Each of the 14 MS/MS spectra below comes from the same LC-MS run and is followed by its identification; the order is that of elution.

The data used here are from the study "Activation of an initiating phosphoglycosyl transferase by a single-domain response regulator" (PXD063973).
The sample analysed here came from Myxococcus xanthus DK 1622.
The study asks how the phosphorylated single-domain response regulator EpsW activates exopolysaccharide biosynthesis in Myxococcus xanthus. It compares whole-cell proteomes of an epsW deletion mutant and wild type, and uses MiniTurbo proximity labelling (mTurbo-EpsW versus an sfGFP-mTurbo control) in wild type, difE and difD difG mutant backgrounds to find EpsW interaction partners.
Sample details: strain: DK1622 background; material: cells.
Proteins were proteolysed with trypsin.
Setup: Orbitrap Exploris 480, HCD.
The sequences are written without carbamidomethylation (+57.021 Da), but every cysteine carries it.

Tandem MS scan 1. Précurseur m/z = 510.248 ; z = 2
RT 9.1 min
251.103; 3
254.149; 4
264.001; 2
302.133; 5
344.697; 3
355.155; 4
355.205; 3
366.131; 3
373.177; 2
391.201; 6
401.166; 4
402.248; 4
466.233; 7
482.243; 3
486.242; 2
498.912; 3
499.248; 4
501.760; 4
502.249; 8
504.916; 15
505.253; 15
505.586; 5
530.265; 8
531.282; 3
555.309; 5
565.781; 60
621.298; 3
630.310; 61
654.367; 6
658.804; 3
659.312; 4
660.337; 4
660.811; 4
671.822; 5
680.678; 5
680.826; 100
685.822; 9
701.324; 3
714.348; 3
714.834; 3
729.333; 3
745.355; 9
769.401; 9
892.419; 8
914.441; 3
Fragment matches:
m/z 251.10: b2
m/z 366.13: b3
m/z 555.31: y5
m/z 654.37: y6
m/z 769.40: y7
m/z 914.44: y8-H2O
Peptide call: SYDVGSHVR
Probability correct: 0.90

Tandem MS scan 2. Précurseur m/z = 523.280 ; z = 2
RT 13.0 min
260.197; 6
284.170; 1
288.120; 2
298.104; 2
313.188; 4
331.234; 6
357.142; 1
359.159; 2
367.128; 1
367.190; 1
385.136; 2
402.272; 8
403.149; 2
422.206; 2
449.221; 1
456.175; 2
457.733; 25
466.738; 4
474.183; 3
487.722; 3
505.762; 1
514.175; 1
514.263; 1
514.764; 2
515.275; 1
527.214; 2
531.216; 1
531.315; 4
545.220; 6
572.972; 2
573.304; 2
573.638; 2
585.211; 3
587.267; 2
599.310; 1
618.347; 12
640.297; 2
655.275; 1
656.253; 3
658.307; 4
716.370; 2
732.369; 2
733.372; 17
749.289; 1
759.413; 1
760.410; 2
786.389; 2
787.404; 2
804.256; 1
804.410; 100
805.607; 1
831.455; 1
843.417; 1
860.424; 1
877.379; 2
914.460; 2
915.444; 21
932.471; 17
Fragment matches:
m/z 260.20: y2
m/z 288.12: internal-SEA
m/z 313.19: b3
m/z 331.23: y3
m/z 359.16: internal-SEAA
m/z 367.19: y7++
m/z 402.27: y4
m/z 403.15: internal-ADSE
m/z 457.73: y9-H2O++
m/z 466.74: y9++
m/z 514.76: precursor-NH3++
m/z 531.32: y5
m/z 618.35: y6
m/z 733.37: y7
m/z 804.41: y8
m/z 914.46: y9-H2O
m/z 915.44: y9-NH3
m/z 932.47: y9
Peptide call: IQADSEAALK
Probability correct: 0.99

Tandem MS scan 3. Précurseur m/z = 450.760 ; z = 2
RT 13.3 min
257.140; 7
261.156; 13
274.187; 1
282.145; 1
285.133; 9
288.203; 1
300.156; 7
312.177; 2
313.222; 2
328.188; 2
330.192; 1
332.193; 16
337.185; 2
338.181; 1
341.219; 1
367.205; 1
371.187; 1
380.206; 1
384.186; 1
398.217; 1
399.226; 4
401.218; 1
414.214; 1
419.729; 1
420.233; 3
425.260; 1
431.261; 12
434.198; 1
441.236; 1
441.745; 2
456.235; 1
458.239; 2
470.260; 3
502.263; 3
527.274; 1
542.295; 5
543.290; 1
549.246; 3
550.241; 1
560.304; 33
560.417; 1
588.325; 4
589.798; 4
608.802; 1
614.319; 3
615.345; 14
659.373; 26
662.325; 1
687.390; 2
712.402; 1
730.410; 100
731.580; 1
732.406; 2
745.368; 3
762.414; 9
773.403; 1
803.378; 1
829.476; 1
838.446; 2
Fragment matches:
m/z 261.16: y3
m/z 282.15: internal-AVE-H2O
m/z 300.16: internal-AVE
m/z 313.22: a4
m/z 328.19: internal-VEV
m/z 330.19: y7++
m/z 332.19: y4
m/z 341.22: b4
m/z 399.23: internal-VAVE
m/z 431.26: y5
m/z 470.26: b5
m/z 542.30: y6-H2O
m/z 560.30: y6
m/z 659.37: y7
m/z 712.40: y8-H2O
m/z 730.41: y8
m/z 829.48: y9
Peptide call: AVAVEVAGGK
Probability correct: 0.99

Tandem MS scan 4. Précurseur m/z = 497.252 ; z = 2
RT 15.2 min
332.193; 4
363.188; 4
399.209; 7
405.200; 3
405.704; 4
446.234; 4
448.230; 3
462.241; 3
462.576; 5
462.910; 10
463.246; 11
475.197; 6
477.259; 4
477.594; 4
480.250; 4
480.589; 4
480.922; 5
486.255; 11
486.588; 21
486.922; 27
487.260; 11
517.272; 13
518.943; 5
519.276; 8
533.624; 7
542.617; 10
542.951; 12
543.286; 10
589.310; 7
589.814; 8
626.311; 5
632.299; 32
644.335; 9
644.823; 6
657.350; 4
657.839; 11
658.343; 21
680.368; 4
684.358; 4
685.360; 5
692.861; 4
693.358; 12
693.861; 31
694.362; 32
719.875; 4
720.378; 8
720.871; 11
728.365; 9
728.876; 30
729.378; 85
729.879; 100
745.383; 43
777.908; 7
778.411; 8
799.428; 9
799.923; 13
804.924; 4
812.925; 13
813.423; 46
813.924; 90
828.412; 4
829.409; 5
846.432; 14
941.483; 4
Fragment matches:
m/z 332.19: y3
m/z 446.23: y4
m/z 517.27: y5
m/z 632.30: y6
m/z 745.38: y7
m/z 829.41: y8-NH3
m/z 846.43: y8
Peptide call: FTIDANGQK
Probability correct: 0.90

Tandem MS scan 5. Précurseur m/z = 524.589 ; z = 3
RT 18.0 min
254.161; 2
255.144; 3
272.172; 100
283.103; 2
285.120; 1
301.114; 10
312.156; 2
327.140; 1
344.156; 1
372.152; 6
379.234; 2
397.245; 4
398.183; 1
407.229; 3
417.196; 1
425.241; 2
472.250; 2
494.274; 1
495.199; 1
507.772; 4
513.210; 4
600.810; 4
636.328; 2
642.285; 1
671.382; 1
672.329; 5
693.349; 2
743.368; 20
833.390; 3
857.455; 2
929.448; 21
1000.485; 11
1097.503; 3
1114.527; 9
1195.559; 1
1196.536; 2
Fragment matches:
m/z 254.16: y2-H2O
m/z 255.14: y2-NH3
m/z 272.17: y2
m/z 283.10: b3-H2O
m/z 301.11: b3
m/z 344.16: a4
m/z 372.15: b4
m/z 472.25: y8++
m/z 507.77: y9++
m/z 600.81: y10++
m/z 636.33: y11++
m/z 642.29: b12-NH3++
m/z 693.35: y12++
Peptide call: DANAWAAETVRDPR
Probability correct: 0.90

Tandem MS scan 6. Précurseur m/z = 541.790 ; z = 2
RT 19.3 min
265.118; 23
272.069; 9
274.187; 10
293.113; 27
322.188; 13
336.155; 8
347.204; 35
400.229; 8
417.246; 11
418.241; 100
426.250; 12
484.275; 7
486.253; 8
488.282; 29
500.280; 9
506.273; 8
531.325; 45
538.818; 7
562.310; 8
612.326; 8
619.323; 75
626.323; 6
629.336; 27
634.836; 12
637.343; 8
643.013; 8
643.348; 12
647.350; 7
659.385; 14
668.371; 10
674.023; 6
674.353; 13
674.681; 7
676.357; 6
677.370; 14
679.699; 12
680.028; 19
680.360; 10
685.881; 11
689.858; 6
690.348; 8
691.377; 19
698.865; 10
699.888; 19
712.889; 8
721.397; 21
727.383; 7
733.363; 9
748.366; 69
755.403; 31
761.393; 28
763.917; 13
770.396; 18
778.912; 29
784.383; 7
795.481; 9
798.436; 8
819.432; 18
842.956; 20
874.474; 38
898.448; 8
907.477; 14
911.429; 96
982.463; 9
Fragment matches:
m/z 274.19: y2
m/z 322.19: b3
m/z 500.28: y4
m/z 506.27: y8++
m/z 629.34: y5-H2O
m/z 647.35: y5
m/z 680.36: b6
m/z 761.39: y6
m/z 874.47: y7
Peptide call: AHINFPEVR
Probability correct: 0.90
Likely interfering peptide: TAYEMALER [z=2] - b3 336.16, y3 417.25, y4 488.28, y5 619.32, y6 748.37, y7 911.43, y8 982.46

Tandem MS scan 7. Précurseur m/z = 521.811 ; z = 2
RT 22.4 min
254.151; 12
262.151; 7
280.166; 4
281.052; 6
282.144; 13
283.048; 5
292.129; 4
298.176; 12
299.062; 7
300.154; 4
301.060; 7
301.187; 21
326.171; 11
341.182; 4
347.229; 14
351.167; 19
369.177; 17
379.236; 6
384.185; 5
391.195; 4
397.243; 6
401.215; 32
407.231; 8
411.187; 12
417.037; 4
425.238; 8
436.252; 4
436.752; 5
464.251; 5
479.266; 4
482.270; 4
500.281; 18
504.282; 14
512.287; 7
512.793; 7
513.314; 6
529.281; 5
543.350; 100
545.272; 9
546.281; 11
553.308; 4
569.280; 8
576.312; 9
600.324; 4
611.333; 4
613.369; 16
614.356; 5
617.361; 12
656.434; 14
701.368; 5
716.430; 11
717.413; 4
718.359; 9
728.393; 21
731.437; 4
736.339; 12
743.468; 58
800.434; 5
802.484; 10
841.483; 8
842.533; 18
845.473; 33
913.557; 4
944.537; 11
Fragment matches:
m/z 280.17: internal-SIP-H2O
m/z 282.14: b3-H2O
m/z 298.18: internal-SIP
m/z 300.15: b3
m/z 347.23: y3
m/z 369.18: b4-H2O
m/z 397.24: internal-VSIP
m/z 543.35: y5
m/z 656.43: y6
m/z 743.47: y7
m/z 842.53: y8
Peptide call: EAVSIPVTVK
Probability correct: 0.99

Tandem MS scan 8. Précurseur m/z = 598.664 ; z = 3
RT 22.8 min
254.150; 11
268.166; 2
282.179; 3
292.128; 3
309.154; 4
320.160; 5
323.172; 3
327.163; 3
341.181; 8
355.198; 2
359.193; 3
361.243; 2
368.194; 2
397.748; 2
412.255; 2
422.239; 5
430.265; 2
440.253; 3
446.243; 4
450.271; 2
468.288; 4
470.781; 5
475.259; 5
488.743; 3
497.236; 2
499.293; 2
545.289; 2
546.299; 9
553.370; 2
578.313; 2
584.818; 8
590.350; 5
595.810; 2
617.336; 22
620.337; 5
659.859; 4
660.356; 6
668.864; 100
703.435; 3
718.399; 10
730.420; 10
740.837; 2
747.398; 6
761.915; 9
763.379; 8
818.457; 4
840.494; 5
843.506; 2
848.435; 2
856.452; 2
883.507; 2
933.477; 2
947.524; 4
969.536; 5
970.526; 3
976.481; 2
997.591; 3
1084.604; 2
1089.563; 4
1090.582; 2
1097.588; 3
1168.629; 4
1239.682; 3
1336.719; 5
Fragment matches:
m/z 254.15: b3-H2O
m/z 268.17: internal-VPA
m/z 341.18: b4-H2O
m/z 359.19: b4
m/z 361.24: y3
m/z 368.19: internal-PAAQ
m/z 440.25: b5-H2O
m/z 497.24: internal-PAAQE
m/z 584.82: y10++
m/z 590.35: y5
m/z 620.34: y11++
m/z 659.86: y12-H2O++
m/z 660.36: y12-NH3++
m/z 668.86: y12++
m/z 703.44: y6
m/z 718.40: y13++
m/z 761.92: y14++
m/z 818.46: y15++
m/z 840.49: y7
m/z 969.54: y8
m/z 1097.59: y9
m/z 1168.63: y10
m/z 1336.72: y12
Peptide call: GTLSVPAAQEHLTQLTK
Probability correct: 0.99
Likely interfering peptide: LSGPLLAAGATAR [z=2] - b4 355.20, y5 475.26, y6 546.30, y7 617.34, y8 730.42, y9 843.51, y12 1084.60

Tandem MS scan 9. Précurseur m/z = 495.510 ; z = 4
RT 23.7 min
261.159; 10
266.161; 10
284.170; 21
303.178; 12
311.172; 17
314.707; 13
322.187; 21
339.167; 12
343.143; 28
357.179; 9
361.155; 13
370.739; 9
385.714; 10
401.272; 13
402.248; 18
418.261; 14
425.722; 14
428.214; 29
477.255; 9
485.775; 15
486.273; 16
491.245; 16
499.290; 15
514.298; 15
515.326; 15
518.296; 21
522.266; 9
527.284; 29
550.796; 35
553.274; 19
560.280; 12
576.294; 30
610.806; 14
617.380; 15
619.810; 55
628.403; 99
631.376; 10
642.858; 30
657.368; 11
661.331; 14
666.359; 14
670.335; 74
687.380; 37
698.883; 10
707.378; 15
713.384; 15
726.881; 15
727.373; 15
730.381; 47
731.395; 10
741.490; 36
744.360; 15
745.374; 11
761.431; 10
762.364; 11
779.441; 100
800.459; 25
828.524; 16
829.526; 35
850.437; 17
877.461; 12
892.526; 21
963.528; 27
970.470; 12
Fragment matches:
m/z 266.16: y2-H2O
m/z 284.17: y2
m/z 357.18: internal-VEAG
m/z 425.72: y7++
m/z 428.21: b5
m/z 491.25: y8++
m/z 499.29: a6
m/z 527.28: b6
m/z 576.29: y10++
m/z 610.81: y11-H2O++
m/z 619.81: y11++
m/z 661.33: y12-H2O++
m/z 670.34: y12++
m/z 713.38: y6
m/z 726.88: y13++
m/z 850.44: y7
Peptide call: AVEAGVITSGIMHACVVHK
Probability correct: 0.99
Likely interfering peptide: AEAIHYIGDLVQR [z=3] - y2 303.18, y3 402.25, b5 522.27, y6 687.38, y7 800.46, y8 963.53, b9 970.47

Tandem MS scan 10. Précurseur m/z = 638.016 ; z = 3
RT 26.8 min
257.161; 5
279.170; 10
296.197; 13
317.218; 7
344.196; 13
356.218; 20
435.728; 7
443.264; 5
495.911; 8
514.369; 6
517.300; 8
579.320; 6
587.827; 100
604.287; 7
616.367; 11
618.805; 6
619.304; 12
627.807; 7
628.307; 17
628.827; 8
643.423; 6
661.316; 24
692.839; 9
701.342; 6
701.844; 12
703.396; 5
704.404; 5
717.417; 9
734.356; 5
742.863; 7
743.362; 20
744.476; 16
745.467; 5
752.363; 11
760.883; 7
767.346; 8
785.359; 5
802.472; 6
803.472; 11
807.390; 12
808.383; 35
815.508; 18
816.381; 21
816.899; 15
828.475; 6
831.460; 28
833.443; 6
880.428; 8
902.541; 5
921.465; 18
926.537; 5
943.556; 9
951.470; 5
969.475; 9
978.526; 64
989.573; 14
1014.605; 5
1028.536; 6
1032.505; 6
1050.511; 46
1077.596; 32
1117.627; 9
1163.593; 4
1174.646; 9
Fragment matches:
m/z 514.37: y4
m/z 643.42: y5
m/z 744.48: y6
m/z 767.35: b7-H2O
m/z 785.36: b7
m/z 815.51: y7
m/z 880.43: b8-H2O
m/z 926.54: y8-NH3
m/z 943.56: y8
m/z 951.47: b9-H2O
m/z 969.48: b9
m/z 1014.61: y9
Peptide call: EQGRQEGLAQATEIILR
Probability correct: 0.90
Likely interfering peptide: VPVFNTVAEAVK [z=2] - b3 296.20, y5 517.30, y6 616.37, y7 717.42, y8 831.46, y10 1077.60

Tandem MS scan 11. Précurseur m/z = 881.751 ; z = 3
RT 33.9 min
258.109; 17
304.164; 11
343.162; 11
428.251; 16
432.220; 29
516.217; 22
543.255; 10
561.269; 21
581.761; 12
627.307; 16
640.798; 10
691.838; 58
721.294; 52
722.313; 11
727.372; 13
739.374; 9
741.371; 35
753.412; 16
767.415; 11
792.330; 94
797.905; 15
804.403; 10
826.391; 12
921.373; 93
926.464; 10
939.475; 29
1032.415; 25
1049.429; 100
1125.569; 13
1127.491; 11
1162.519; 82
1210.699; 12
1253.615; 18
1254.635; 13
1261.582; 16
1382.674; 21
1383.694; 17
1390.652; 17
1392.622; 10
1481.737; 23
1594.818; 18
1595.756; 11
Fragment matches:
m/z 258.11: internal-QE
m/z 304.16: y2
m/z 428.25: b4
m/z 432.22: y4
m/z 516.22: y9-H2O++
m/z 543.26: y5-H2O
m/z 561.27: y5
m/z 581.76: y10++
m/z 627.31: b11++
m/z 691.84: b12++
m/z 721.29: y6
m/z 741.37: b13++
m/z 753.41: b7
m/z 792.33: y7
m/z 797.91: b14++
m/z 921.37: y8
m/z 926.46: b16++
m/z 939.48: b9
m/z 1032.42: y9-NH3
m/z 1049.43: y9
m/z 1125.57: b10
m/z 1162.52: y10
m/z 1253.62: b11
m/z 1261.58: y11
m/z 1382.67: b12
m/z 1390.65: y12
m/z 1481.74: b13
m/z 1594.82: b14
Peptide call: LKGEPDLGEWQEVLQEACEGAER
Probability correct: 0.99

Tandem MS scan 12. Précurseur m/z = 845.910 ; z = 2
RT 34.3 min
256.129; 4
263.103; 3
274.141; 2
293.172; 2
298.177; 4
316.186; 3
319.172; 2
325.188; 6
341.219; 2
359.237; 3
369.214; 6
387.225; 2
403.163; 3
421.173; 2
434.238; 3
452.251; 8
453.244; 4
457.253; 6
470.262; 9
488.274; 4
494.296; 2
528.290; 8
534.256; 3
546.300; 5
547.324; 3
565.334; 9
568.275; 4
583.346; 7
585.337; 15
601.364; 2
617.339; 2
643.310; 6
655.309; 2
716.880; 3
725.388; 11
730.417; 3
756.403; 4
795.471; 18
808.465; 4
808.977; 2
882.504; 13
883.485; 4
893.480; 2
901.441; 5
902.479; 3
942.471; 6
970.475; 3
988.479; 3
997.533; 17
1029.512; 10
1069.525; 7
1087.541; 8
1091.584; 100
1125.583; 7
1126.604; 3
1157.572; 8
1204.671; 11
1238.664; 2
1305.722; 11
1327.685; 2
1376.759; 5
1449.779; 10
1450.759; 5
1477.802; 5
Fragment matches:
m/z 263.10: b2
m/z 403.16: b4-H2O
m/z 421.17: b4
m/z 457.25: y4
m/z 528.29: y5
m/z 534.26: b5
m/z 643.31: y6
m/z 756.40: y7
m/z 942.47: y8
m/z 1029.51: y9
m/z 1157.57: y10
m/z 1327.69: y12
Peptide call: DFTGLQSWLDAPNAR
Probability correct: 0.90
Likely interfering peptide: TLTATLPTYLNALSGR [z=2] - b3 316.19, y3 319.17, b4 387.23, b5 488.27, y6 617.34, y7 730.42, y8 893.48, y10 1091.58, y11 1204.67, y12 1305.72, y13 1376.76, y14 1477.80

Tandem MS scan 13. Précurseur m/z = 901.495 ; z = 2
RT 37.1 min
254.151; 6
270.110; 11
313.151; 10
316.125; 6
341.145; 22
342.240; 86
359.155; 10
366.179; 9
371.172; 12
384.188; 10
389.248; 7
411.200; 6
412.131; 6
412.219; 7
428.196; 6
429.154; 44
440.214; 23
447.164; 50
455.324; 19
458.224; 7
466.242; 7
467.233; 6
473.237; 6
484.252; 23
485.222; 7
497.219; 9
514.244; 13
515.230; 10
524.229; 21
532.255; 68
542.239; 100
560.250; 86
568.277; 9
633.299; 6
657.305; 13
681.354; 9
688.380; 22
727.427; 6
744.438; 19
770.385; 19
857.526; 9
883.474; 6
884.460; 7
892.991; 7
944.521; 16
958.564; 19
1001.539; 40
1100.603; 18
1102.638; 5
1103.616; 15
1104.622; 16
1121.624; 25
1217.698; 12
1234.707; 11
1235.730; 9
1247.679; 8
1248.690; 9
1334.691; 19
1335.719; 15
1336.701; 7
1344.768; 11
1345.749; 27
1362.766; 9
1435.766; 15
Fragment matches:
m/z 254.15: b3
m/z 892.99: precursor-NH3++
m/z 944.52: y8
m/z 1001.54: y9
m/z 1100.60: y10
m/z 1247.68: y11
m/z 1248.69: y11 M+1
m/z 1334.69: y12
m/z 1435.77: y13
Peptide call: VGPLTSFVGPYPLEIGR
Probability correct: 0.90

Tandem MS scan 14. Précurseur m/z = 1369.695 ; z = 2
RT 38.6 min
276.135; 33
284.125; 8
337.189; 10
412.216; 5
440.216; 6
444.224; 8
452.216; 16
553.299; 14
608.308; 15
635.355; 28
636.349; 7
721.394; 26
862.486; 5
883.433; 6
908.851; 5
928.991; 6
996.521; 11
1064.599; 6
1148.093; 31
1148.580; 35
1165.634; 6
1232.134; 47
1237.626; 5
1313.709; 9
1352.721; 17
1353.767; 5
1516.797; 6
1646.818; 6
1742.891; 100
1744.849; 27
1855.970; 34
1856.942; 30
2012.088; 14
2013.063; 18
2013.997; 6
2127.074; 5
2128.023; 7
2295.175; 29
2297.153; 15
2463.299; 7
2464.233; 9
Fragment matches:
m/z 276.14: b2
m/z 284.13: internal-PAD
m/z 337.19: internal-PAPA
m/z 440.22: internal-PADGV
m/z 444.22: b4
m/z 452.22: internal-PAPAD
m/z 553.30: internal-PADGVL
m/z 635.36: y5
m/z 721.39: y12-H2O++
m/z 862.49: y7
m/z 883.43: b9
m/z 996.52: b10
m/z 1064.60: y9
m/z 1148.09: y21++
m/z 1148.58: y10-NH3
m/z 1165.63: y10
m/z 1232.13: y23++
m/z 1516.80: y13
m/z 1742.89: y15
m/z 1855.97: y16
m/z 2012.09: y18
m/z 2127.07: y19
m/z 2295.18: y21
m/z 2463.30: y23
Peptide call: FQPAPADGVLPEGFFTTTNLPTYVR
Probability correct: 0.90